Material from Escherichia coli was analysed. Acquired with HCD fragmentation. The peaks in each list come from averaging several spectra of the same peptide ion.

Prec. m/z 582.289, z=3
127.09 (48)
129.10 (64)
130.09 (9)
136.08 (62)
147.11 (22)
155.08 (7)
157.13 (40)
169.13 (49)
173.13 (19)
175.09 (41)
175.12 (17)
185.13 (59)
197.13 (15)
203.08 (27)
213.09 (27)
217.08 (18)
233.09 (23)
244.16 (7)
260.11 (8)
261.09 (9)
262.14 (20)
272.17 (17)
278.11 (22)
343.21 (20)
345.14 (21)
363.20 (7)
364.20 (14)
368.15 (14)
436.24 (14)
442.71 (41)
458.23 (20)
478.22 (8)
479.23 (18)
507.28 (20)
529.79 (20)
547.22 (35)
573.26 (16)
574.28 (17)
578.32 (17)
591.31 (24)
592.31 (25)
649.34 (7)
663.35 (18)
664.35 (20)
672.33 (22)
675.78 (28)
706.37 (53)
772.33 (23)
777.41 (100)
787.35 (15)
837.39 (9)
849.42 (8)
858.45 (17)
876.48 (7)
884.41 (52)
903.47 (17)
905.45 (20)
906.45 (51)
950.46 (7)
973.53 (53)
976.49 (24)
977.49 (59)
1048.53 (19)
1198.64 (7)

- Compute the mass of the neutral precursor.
  Evaluating 3 × (m/z − 1.00728) gives 1743.845 Da.

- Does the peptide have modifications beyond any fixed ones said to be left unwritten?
  None to report.

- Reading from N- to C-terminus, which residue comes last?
  Residue: lysine (K).

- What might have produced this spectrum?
  #1 AMSEQPQPVAGAAASTTK, secure, 99%

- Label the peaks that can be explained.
  129.10 -> y1-18; 130.09 -> y1-17; 147.11 -> y1; 175.09 -> a2; 203.08 -> b2; 345.14 -> int. SEQ; 436.24 -> y4; 507.28 -> y5; 547.22 -> b5; 578.32 -> y6; 591.31 -> y13-17^2; 649.34 -> y7; 706.37 -> y8; 772.33 -> b7; 777.41 -> y9; 837.39 -> y17^2; 858.45 -> y10-18; 876.48 -> y10; 973.53 -> y11; 1198.64 -> y13

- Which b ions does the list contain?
  b2, b5 and b7.